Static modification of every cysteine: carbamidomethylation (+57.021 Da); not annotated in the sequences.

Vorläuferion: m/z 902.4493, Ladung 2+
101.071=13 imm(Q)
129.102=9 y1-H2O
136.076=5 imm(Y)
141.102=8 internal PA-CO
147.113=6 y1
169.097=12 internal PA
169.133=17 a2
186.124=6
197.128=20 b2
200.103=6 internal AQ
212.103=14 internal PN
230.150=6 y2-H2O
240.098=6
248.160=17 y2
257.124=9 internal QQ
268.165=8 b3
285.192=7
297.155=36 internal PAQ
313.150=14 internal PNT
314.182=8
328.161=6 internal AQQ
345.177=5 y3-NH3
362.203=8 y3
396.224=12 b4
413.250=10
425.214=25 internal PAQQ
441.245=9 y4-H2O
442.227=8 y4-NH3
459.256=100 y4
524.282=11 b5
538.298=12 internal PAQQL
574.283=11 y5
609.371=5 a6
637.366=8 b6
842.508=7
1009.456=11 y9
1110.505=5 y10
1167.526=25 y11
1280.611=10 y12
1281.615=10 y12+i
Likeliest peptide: VPAQQLGTGSYQDPNTK
Confidence: 99%
Other possibilities: none
Molecular formula: C77H122N22O28 | Precursor mass error: +2.3 ppm | Explained intensity: 92% | Backbone bonds with an ion: 12 of 16 | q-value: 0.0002 | From protein: Peptidyl-prolyl cis-trans isomerase (Synpcc7942_0653, Q31QI4) | Order taken from the database: V1-P2, G9-Q12

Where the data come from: The sample analysed here came from Synechococcus elongatus PCC 7942 = FACHB-805. Sample conditions: strain: PCC 7942; material: isolated thylakoid membranes; genotype: wild type; medium: BG11; treatment: growth light (40 µmol photons m-2 s-1); time: 14 days. Protease used: trypsin. Tandem mass spectra were obtained on Q Exactive.